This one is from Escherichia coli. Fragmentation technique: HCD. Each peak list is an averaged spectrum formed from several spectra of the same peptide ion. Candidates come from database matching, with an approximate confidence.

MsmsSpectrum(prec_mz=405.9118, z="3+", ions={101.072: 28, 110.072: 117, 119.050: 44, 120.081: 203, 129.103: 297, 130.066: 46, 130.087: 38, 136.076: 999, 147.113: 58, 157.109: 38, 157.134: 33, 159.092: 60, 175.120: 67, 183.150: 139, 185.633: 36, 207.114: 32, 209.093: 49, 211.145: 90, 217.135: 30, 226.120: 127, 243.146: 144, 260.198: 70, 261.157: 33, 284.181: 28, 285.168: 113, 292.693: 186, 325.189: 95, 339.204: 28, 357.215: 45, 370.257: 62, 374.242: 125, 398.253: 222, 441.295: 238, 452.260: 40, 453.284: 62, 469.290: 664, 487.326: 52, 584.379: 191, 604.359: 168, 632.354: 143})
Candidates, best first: {"RQLAYPINKL": 0.99}
Formula: C56H94N16O14
Calculated monoisotopic mass: 1214.7135 Da
Matched intensity: 74%
Bonds covered: 7 of 9
Source protein: Small ribosomal subunit protein bS6 (rpsF, P02358)
Species: Escherichia coli
Residues whose order the peaks leave open: R1-Q2, K9-L10
Identified fragments: 260.198 -> y2 | 374.242 -> y3 | 487.326 -> y4 | 584.379 -> y5 | 292.693 -> y5²⁺ | 285.168 -> b2 | 398.253 -> b3 | 469.290 -> b4 | 632.354 -> b5 | 357.215 -> y3-NH3 | 284.181 -> y5-NH3²⁺ | 452.260 -> b4-NH3 | 370.257 -> a3 | 441.295 -> a4 | 604.359 -> a5 | 183.150 -> int(PI-CO) | 211.145 -> int(PI) | 243.146 -> int(NK) | 325.189 -> int(PIN) | 453.284 -> int(PINK) | 101.072 -> immonium Q | 136.076 -> immonium Y